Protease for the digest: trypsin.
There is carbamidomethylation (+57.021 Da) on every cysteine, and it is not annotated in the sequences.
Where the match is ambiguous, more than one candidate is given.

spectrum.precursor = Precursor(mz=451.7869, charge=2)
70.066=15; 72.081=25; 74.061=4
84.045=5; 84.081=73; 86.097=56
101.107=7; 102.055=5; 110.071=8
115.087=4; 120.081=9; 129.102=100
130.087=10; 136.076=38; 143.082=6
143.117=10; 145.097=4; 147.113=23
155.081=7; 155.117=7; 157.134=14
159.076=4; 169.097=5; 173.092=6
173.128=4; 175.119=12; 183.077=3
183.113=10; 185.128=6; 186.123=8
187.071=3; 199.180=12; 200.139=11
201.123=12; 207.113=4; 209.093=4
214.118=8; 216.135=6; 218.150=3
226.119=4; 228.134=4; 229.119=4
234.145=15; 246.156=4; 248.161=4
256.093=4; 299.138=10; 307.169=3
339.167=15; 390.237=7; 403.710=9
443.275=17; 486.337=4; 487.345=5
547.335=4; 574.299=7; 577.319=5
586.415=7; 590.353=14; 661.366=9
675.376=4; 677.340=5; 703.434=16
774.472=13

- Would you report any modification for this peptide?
  No, none to report.

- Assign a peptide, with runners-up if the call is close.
  KAISLGVSK, probability 99%

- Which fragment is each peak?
  imm(V): 72.081
imm(K-NH3): 84.081
imm(L/I): 86.097
a1+: 101.107
y1-H2O+: 129.102
y1-NH3+: 130.087
y1+: 147.113
b2-NH3+: 183.113
b2+: 200.139
y2-H2O+: 216.135
y2+: 234.145
y4+: 390.237
precursor-NH3++: 443.275
y6+: 590.353
y7+: 703.434
y8+: 774.472

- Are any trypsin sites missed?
  The missed-cleavage count is 1, with no cut after K1.

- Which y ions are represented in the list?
  y1, y2, y4, y6, y7 and y8.